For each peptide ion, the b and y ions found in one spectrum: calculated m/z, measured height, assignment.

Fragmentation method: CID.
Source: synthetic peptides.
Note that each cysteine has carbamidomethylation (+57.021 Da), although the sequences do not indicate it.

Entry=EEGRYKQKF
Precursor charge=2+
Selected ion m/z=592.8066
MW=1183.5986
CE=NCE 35
| m/z | Abundance | ion |
| --- | --- | --- |
| 259.092 | 1 | b2 |
| 294.181 | 3 | y2 |
| 382.190 | 2 | b6++ |
| 422.240 | 4 | y3 |
| 435.253 | 1 | y6++ |
| 446.220 | 8 | b7++ |
| 463.764 | 32 | y7++ |
| 510.267 | 100 | b8++ |
| 550.335 | 5 | y4 |
| 713.398 | 2 | y5 |
| 763.373 | 22 | b6 |
| 891.432 | 23 | b7 |
| 926.521 | 2 | y7 |

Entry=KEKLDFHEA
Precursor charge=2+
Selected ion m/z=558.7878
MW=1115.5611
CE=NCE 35
| m/z | Abundance | ion |
| --- | --- | --- |
| 219.098 | 3 | y2 |
| 252.116 | 1 | y4++ |
| 258.145 | 5 | b2 |
| 356.156 | 6 | y3 |
| 366.172 | 1 | y6++ |
| 381.213 | 3 | b6++ |
| 386.240 | 3 | b3 |
| 430.219 | 2 | y7++ |
| 449.743 | 23 | b7++ |
| 494.740 | 6 | y8++ |
| 499.324 | 6 | b4 |
| 503.225 | 32 | y4 |
| 514.264 | 100 | b8++ |
| 614.351 | 38 | b5 |
| 618.252 | 7 | y5 |
| 731.336 | 8 | y6 |
| 761.419 | 4 | b6 |
| 859.431 | 15 | y7 |
| 898.478 | 14 | b7 |
| 988.473 | 15 | y8 |

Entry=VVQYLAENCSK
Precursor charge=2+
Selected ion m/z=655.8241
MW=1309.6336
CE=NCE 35
| m/z | Abundance | ion |
| --- | --- | --- |
| 199.144 | 4 | b2 |
| 234.145 | 4 | y2 |
| 327.203 | 23 | b3 |
| 394.175 | 15 | y3 |
| 411.195 | 1 | y7++ |
| 490.266 | 21 | b4 |
| 508.218 | 43 | y4 |
| 556.756 | 74 | y9++ |
| 603.350 | 64 | b5 |
| 606.290 | 5 | y10++ |
| 637.261 | 67 | y5 |
| 674.387 | 35 | b6 |
| 708.298 | 100 | y6 |
| 803.430 | 32 | b7 |
| 821.382 | 37 | y7 |
| 917.473 | 11 | b8 |
| 984.445 | 53 | y8 |
| 1077.503 | 10 | b9 |
| 1112.504 | 20 | y9 |
| 1164.535 | 10 | b10 |
| 1211.573 | 1 | y10 |

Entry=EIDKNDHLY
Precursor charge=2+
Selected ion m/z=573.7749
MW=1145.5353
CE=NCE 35
| m/z | Abundance | ion |
| --- | --- | --- |
| 182.081 | 5 | y1 |
| 243.134 | 6 | b2 |
| 295.165 | 38 | y2 |
| 331.151 | 1 | y5++ |
| 358.161 | 2 | b3 |
| 358.167 | 2 | b6++ |
| 395.198 | 20 | y6++ |
| 426.696 | 51 | b7++ |
| 432.224 | 16 | y3 |
| 452.712 | 28 | y7++ |
| 483.238 | 100 | b8++ |
| 486.256 | 2 | b4 |
| 509.254 | 17 | y8++ |
| 547.251 | 14 | y4 |
| 600.299 | 2 | b5 |
| 661.294 | 21 | y5 |
| 715.326 | 8 | b6 |
| 789.389 | 13 | y6 |
| 852.385 | 44 | b7 |
| 904.416 | 39 | y7 |
| 965.469 | 2 | b8 |
| 1017.500 | 1 | y8 |